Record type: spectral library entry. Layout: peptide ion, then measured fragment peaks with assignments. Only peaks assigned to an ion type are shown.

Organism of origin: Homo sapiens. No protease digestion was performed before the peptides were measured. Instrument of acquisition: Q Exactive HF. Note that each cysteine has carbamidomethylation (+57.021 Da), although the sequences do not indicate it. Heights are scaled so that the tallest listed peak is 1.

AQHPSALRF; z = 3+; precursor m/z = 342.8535
86.097   0.114 "imm(L/I)" | 110.072   0.142 "imm(H)" | 120.081   0.061 "imm(F)" | 235.119   0.025 "internal HP" | 266.125   0.036 "internal QH" |
322.188   0.028 "y2" | 414.230   0.045 "y7^2+" | 435.272   0.062 "y3" | 469.255   0.051 "y8-H2O^2+" | 506.309   0.142 "y4" |
593.340   0.212 "y5" | 690.394   1.000 "y6" | 809.438   0.039 "y7-H2O" | 938.487   0.191 "y8-NH3"
Posterior probability: 0.99